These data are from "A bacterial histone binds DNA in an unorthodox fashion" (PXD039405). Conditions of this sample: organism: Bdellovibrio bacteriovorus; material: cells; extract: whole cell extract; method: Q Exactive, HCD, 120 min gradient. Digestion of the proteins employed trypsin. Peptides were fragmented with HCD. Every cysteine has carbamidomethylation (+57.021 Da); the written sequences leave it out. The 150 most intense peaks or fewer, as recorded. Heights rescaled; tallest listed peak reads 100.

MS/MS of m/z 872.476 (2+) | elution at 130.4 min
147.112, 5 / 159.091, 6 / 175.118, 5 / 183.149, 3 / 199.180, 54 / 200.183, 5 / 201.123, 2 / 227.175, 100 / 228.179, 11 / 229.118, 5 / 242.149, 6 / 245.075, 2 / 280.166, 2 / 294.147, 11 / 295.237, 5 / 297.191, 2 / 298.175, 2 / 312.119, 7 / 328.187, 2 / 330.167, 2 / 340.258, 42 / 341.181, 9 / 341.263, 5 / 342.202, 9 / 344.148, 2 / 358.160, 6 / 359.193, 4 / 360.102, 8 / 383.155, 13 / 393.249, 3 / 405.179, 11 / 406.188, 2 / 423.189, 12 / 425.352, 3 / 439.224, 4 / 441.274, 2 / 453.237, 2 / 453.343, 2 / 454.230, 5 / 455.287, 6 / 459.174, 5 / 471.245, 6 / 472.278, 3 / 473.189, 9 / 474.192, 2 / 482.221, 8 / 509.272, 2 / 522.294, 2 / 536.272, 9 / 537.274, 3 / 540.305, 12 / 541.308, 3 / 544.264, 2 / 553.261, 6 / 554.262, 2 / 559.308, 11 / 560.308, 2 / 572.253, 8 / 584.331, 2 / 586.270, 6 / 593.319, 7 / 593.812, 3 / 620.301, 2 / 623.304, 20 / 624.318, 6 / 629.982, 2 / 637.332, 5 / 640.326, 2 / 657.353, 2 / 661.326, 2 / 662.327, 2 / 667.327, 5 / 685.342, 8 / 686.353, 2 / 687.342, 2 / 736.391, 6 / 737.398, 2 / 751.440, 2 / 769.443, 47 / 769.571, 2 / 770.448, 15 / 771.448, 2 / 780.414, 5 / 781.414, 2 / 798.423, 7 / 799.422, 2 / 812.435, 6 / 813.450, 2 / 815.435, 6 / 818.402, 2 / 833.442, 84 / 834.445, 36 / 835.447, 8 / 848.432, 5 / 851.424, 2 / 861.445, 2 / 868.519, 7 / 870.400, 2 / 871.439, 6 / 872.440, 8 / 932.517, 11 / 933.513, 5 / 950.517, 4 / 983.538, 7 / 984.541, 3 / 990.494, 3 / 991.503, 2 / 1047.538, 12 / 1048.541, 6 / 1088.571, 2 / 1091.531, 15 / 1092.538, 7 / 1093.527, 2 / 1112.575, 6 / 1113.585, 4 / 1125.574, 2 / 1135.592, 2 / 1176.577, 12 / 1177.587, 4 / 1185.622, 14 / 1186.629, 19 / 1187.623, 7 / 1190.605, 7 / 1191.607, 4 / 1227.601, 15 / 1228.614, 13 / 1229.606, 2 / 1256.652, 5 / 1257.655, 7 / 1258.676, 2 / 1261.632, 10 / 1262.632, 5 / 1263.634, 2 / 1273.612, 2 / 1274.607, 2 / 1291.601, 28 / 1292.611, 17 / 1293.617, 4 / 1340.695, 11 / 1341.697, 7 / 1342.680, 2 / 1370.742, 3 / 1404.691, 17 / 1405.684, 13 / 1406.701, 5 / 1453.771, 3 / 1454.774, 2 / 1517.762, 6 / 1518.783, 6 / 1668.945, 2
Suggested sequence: ILLLDEDVPLSIEM[Oxidation]K [0.99]
Share of listed intensity explained: 69% | Bonds covered: 13 of 14 | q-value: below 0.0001 | From protein: Uncharacterized protein (Bd2223, Q6ML03) | Precursor neutral mass: 1742.937 Da
Fragment assignments: 147.112 is y1 +K, 294.147 is y2 +M[Oxidation], 423.189 is y3 +E, 536.272 is y4 +I, 623.304 is y5 +S, 736.391 is y6 +L, 833.442 is y7 +P, 932.517 is y8 +V, 1047.538 is y9 +D, 1176.577 is y10 +E, 1291.601 is y11 +D, 1404.691 is y12 +L, 1517.762 is y13 +L, 227.175 is b2 +IL, 340.258 is b3 +L, 453.343 is b4 +L, 812.435 is b7 +DED, 359.193 is y3-CH4SO, 405.179 is y3-H2O, 472.278 is y4-CH4SO, 559.308 is y5-CH4SO, 769.443 is y7-CH4SO, 815.435 is y7-H2O, 983.538 is y9-CH4SO, 1112.575 is y10-CH4SO, 1227.601 is y11-CH4SO, 1340.695 is y12-CH4SO, 1453.771 is y13-CH4SO, 199.180 is a2, 201.123 is internal-LS, 229.118 is internal-LD, 245.075 is internal-DE, 280.166 is internal-PLS-H2O, 298.175 is internal-PLS, 330.167 is internal-SIE, 342.202 is internal-LLD, 358.160 is internal-LDE, 360.102 is internal-DED, 455.287 is internal-LLLD, 471.245 is internal-LLDE, 473.189 is internal-LDED, 540.305 is internal-PLSIE, 200.183 is a2 isotope, 228.179 is b2 isotope, 341.263 is b3 isotope, 474.192 is internal-LDED isotope, 537.274 is y4 isotope, 541.308 is internal-PLSIE isotope, 560.308 is y5-CH4SO isotope, 737.398 is y6 isotope, 770.448 is y7-CH4SO isotope, 771.448 is y7-CH4SO 2nd isotope, 834.445 is y7 isotope, 835.447 is y7 2nd isotope, 933.513 is y8 isotope, 984.541 is y9-CH4SO isotope, 1048.541 is y9 isotope, 1113.585 is y10-CH4SO isotope, 1177.587 is y10 isotope, 1228.614 is y11-CH4SO isotope, 1292.611 is y11 isotope, 1293.617 is y11 2nd isotope, 1341.697 is y12-CH4SO isotope, 1405.684 is y12 isotope, 1454.774 is y13-CH4SO isotope